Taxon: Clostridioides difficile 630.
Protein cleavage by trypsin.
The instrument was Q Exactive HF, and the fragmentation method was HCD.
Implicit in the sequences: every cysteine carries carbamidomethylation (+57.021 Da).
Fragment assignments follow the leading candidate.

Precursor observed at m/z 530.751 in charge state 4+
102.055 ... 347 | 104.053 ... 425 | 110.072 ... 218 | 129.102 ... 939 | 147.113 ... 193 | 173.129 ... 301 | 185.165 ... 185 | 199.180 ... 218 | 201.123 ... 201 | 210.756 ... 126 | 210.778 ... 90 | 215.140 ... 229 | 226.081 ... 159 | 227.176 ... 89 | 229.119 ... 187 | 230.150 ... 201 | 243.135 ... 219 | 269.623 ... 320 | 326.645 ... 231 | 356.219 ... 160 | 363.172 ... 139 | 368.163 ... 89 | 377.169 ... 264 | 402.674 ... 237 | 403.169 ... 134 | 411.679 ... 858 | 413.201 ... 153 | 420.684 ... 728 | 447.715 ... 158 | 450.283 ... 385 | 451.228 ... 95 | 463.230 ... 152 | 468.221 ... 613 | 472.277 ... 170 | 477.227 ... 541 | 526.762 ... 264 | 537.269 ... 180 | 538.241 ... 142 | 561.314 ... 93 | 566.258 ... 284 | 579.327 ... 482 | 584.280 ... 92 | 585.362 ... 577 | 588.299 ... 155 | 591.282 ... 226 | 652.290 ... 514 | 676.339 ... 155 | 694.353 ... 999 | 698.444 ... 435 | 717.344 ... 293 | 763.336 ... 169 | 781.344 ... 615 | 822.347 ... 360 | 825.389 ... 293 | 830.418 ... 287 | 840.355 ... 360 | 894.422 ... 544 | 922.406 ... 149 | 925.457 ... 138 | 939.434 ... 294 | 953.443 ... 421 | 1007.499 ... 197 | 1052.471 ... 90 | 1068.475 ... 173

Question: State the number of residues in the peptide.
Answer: Residue count: 17.

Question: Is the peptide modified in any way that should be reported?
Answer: Nope.

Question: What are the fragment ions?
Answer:
mz,ion
102.055,immonium E
104.053,immonium M
110.072,immonium H
129.102,y1-H2O
147.113,y1
173.129,int SI-CO
201.123,int SI
229.119,int VE
269.623,b4++
326.645,b5++
368.163,b6-H2O++
377.169,b6++
411.679,b7-H2O++
413.201,y6++
420.684,b7++
450.283,y3
468.221,b8-H2O++
477.227,b8++
526.762,b9++
538.241,b4
561.314,y4-H2O
579.327,y4
584.280,y9++
591.282,b10++
652.290,b5
676.339,y5-H2O
694.353,y5
822.347,b7-H2O
825.389,y6
840.355,b7
922.406,y7-NH3
925.457,a8
939.434,y7
953.443,b8
1068.475,y8

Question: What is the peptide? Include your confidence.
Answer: HREDNTSIVENMDEFRK
ID confidence: 99%
Next best: n/a
Likely interfering peptide: TKELIILEDDM[+15.9949]KK (3+, m/z 531.29): b2 230.150, b4 472.277, y4 537.269, b5 585.362, b6 698.444, y6 781.344, y7 894.422